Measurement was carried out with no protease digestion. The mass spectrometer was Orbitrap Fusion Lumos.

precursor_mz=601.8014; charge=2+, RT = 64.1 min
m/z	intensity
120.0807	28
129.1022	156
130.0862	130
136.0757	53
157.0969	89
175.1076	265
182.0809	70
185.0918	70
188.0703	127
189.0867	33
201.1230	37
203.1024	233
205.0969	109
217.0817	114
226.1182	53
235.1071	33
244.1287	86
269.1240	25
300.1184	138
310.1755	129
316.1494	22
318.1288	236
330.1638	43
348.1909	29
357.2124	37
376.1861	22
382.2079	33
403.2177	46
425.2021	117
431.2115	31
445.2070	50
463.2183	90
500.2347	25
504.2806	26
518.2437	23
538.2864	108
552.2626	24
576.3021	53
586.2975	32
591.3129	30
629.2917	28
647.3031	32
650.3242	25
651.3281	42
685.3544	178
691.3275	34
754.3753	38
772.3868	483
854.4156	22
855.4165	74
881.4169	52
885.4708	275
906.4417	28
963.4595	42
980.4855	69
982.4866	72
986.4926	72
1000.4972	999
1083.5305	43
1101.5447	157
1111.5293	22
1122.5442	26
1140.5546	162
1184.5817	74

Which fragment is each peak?
182.0809  y1
310.1755  y2
425.2021  y3
538.2864  y4
685.3544  y5
772.3868  y6
885.4708  y7
1000.4972  y8
1101.5447  y9
203.1024  b2
318.1288  b3
431.2115  b4
518.2437  b5
754.3753  y6-H2O
982.4866  y8-H2O
1083.5305  y9-H2O
185.0918  b2-H2O
300.1184  b3-H2O
500.2347  b5-H2O
647.3031  b6-H2O
175.1076  a2
403.2177  a4
189.0867  int. TD-CO
201.1230  int. LS
217.0817  int. TD
235.1071  int. SF
244.1287  int. DK
316.1494  int. DLS
330.1638  int. TDL
348.1909  int. LSF
357.2124  int. LDK
376.1861  int. FLD
463.2183  int. DLSF
504.2806  int. FLDK
120.0807  imm. F
136.0757  imm. Y

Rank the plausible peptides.
TTDLSFLDKY - 99%